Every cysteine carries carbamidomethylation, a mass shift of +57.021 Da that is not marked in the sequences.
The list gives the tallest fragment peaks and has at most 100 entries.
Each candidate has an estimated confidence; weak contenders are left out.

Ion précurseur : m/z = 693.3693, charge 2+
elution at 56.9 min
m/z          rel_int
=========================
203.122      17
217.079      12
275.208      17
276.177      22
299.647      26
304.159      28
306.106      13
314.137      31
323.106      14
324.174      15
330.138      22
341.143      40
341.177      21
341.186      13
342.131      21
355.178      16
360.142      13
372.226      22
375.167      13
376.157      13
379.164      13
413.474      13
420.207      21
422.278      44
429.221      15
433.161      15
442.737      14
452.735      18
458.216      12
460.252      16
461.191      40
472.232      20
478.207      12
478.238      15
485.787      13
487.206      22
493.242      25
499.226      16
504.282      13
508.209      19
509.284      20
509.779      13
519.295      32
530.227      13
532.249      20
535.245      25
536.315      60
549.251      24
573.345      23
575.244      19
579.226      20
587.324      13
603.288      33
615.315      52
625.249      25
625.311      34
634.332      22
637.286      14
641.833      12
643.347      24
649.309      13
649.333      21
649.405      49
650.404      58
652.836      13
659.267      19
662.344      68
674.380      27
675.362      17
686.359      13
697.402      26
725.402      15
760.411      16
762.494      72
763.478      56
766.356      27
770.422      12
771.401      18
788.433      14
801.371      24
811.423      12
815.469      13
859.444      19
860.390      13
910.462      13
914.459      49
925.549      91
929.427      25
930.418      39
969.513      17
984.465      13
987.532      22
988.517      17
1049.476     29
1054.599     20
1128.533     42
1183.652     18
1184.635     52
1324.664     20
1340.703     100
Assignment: TTEEYIINFKK
Match probability: 99%
Modifications: none
Explained intensity: 23%
Backbone bonds with an ion: 8 of 10
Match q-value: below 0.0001
Precursor neutral mass: 1384.724 Da
Marked peaks: {"y2": 275.21, "b3-H2O": 314.14, "int(TEE-H2O)": 342.13, "int(TEE)": 360.14, "y3": 422.28, "b4": 461.19, "int(YIIN)": 504.28, "y4-NH3": 519.30, "int(EEYI)": 535.25, "y4": 536.32, "y10-NH3 2+": 634.33, "y5": 649.41, "y6": 762.49, "y7": 925.55, "y8": 1054.60, "y9": 1183.65}

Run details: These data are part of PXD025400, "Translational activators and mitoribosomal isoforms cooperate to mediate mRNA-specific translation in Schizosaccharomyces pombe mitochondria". Material from Schizosaccharomyces pombe 927 was analysed. Anti-cMyc immunoprecipitation from mitochondria (Mg2+), short SDS-PAGE migration, Coomassie staining, in-gel trypsin digestion; nanoElute C18 Aurora column 100 min gradient, timsTOF Pro PASEF DDA, m/z 100-1700. Recorded for this sample: material: mitochondria; extract: anti-cMyc immunoprecipitate. Digestion of the proteins employed trypsin. Instrument for these spectra: timsTOF Pro.